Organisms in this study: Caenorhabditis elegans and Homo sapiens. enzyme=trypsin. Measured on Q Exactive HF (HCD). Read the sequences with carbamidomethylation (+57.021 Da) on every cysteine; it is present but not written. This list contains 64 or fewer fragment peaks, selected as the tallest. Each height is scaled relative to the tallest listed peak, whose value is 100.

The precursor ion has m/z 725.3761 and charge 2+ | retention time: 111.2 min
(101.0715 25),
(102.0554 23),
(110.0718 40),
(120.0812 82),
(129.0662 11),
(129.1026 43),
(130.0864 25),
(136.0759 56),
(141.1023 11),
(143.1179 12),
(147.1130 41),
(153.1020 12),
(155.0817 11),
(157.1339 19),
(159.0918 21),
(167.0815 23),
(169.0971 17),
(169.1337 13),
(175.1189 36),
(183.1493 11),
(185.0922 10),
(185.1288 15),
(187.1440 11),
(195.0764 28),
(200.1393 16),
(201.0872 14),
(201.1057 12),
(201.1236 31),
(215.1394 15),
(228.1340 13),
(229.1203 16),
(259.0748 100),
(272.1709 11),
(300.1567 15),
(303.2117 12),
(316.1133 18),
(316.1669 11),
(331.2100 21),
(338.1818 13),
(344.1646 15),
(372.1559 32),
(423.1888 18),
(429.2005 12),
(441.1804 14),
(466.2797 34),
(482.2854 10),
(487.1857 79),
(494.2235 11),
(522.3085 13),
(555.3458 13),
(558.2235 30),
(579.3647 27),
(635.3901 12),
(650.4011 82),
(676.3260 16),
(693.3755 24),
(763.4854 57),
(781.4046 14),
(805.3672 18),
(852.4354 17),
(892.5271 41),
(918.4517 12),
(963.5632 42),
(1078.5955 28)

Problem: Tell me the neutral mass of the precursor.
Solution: 1448.738 Da, obtained as 2 × (m/z − 1.00728).

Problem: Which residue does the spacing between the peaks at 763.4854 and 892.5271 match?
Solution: The spacing of 129.0417 matches glutamate (E), whose residue mass is 129.0426.

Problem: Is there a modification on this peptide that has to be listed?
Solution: Yes, it bears cyclisation to pyroglutamate on the N-terminus and oxidation on M2.

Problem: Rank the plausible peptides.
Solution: [Gln->pyro-Glu]-QM[Oxidation]LDAEIAIYRK [99%]

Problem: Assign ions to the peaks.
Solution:
m/z 101.0715: Q immonium
m/z 102.0554: E immonium
m/z 129.1026: y1-H2O
m/z 130.0864: y1-NH3
m/z 136.0759: Y immonium
m/z 147.1130: y1
m/z 157.1339: internal IA-CO
m/z 185.1288: internal IA
m/z 195.0764: b2-CH4SO
m/z 201.0872: internal AE
m/z 201.1236: internal LD-CO
m/z 229.1203: internal LD
m/z 259.0748: b2
m/z 300.1567: internal LDA
m/z 303.2117: y2
m/z 316.1133: internal DAE
m/z 344.1646: a3
m/z 372.1559: b3
m/z 423.1888: b4-CH4SO
m/z 429.2005: internal LDAE
m/z 466.2797: y3
m/z 482.2854: y8²⁺
m/z 487.1857: b4
m/z 494.2235: b5-CH4SO
m/z 558.2235: b5
m/z 579.3647: y4
m/z 650.4011: y5
m/z 693.3755: parent-CH4SO²⁺
m/z 763.4854: y6
m/z 892.5271: y7
m/z 963.5632: y8
m/z 1078.5955: y9

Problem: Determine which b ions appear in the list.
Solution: b2, b3, b4 and b5.

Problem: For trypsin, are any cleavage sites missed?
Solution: Number missed: 1, directly after R11.

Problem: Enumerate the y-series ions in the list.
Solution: y1, y2, y3, y4, y5, y6, y7, y8 and y9.